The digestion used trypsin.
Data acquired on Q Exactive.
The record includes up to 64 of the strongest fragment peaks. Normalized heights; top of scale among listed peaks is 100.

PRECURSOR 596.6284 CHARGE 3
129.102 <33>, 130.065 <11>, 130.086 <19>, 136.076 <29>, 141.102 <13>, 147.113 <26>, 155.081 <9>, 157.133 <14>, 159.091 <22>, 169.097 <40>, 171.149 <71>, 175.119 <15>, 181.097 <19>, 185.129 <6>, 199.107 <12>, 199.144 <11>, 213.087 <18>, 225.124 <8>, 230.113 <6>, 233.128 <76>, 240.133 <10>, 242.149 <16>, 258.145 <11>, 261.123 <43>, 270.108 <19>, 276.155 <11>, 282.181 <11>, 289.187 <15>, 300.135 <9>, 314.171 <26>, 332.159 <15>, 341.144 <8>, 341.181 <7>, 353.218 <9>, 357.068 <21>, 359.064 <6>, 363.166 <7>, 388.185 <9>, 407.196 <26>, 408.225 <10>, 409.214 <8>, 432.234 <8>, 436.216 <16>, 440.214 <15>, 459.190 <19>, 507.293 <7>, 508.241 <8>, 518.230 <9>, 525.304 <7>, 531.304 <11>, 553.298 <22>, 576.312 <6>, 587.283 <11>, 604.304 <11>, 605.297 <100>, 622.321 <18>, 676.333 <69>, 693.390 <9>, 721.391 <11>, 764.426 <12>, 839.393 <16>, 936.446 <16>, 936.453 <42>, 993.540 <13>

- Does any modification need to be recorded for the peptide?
  No, there is none to report.

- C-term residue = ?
  Lysine, K.

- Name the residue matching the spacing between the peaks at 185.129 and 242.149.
  Delta = 57.020; match: glycine (G) (residue mass 57.021).

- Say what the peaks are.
  y(1) +K = 147.113, y(2) +E = 276.155, y(3) +M = 407.196, y(4) +T = 508.241, y(5) +P = 605.297, y(6) +A = 676.333, y(7) +Y = 839.393, y(8) +P = 936.453, b(2) +LA = 185.129, b(3) +G = 242.149, b(6) +PDV = 553.298, b(8) +PA = 721.391, y(1)-H2O = 129.102, y(1)-NH3 = 130.086, y(2)-H2O = 258.145, y(5)-H2O = 587.283, b(5)-H2O = 436.216, a(2) = 157.133, a(6) = 525.304, a(8) = 693.390, internal GPD = 270.108, internal PAM = 300.135, internal PYA = 332.159, internal AGPD = 341.144, internal PTME = 459.190, imm. Y = 136.076

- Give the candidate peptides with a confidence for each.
  LAGPDVPAMPYAPTMEK, confident, 99%